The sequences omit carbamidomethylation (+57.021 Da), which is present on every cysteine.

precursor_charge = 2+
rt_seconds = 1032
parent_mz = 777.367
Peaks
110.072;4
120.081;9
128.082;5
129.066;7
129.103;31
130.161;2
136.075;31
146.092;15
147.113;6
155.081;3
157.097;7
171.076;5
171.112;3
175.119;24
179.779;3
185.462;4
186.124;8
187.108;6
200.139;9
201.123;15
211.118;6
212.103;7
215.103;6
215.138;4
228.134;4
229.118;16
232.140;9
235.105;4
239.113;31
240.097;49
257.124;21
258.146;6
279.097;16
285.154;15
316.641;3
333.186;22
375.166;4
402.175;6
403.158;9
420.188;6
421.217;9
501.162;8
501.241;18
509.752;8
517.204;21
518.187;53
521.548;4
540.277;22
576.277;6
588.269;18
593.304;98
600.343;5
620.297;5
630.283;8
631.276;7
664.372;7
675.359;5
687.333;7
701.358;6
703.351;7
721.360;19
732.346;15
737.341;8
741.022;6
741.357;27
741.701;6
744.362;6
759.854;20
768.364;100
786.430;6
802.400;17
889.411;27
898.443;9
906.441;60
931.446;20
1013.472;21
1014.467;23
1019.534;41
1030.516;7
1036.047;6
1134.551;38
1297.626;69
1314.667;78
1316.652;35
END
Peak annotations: 175.119 is y1; 333.186 is y3; 593.304 is y5; 721.360 is y6; 906.441 is y8; 1019.534 is y9; 1134.551 is y10; 1297.626 is y11; 257.124 is b2; 420.188 is b3; 576.277 is y5-NH3; 703.351 is y6-H2O; 889.411 is y8-NH3; 239.113 is b2-H2O; 240.097 is b2-NH3; 402.175 is b3-H2O; 403.158 is b3-NH3; 517.204 is b4-H2O; 518.187 is b4-NH3; 630.283 is b5-H2O; 631.276 is b5-NH3; 768.364 is precursor-H2O++; 201.123 is int DL-CO; 229.118 is int DL; 279.097 is int YD; 136.075 is immonium Y
Best candidate: QQYDLQGQPYGTR
ID confidence: 0.99
Mods: none
Elemental formula: C67H100N20O23
Calculated mass: 1552.7270 Da
Matched intensity: 56%
Source protein: BOS complex subunit NCLN (NCLN, Q969V3)
Residues: 52-64

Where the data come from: The sample was taken from Homo sapiens. The sample: run type: fraction series; strain: Hep3B; material: cells; health: hepatocellular carcinoma; method: Q Exactive, data-dependent LC-MS/MS; fraction: fraction 21. Precursors were fragmented using HCD.